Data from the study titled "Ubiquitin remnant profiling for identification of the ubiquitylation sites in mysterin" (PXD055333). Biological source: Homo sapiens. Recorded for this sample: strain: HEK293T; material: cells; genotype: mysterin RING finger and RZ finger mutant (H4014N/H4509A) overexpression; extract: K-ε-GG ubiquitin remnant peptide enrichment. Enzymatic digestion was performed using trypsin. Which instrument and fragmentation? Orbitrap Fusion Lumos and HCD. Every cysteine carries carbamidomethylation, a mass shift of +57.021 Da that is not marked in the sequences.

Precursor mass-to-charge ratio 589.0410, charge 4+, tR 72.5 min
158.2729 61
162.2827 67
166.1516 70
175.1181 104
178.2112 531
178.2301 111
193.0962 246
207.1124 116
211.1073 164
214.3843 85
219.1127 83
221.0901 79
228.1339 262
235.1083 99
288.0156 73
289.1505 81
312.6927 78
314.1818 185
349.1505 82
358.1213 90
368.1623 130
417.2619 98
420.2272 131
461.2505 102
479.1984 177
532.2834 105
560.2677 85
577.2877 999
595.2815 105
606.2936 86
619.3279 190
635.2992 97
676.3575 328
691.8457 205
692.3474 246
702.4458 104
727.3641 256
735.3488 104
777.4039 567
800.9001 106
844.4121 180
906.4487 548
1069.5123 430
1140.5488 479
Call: VQGYFASFAK[GG]AYETVCK[GG]R (good)
Modified residues: a diglycine remnant of ubiquitin on K10 and a diglycine remnant of ubiquitin on K17; Calculated mass: 2352.1321 Da; Error: +1.2 ppm; Matched intensity: 76%; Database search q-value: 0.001; Precursor neutral mass: 2352.135 Da
Labelled peaks: {"y1": 175.12, "y2": 417.26, "y3": 577.29, "y3(2+)": 289.15, "y4": 676.36, "y5": 777.40, "y6": 906.45, "y7": 1069.51, "y8": 1140.55, "y9(2+)": 691.85, "y10(2+)": 727.36, "y11(2+)": 800.90, "y12(2+)": 844.41, "b2": 228.13, "b5": 595.28, "y3-NH3": 560.27, "b2-NH3": 211.11, "b7-H2O": 735.35, "internal-GY-CO": 193.10, "internal-SF-CO": 207.11, "internal-FA": 219.11, "internal-GY": 221.09, "internal-SF": 235.11, "internal-AK[GG]": 314.18, "internal-QGY": 349.15, "internal-GYF": 368.16, "internal-FAK[GG]": 461.25, "y9(2+)+i": 692.35}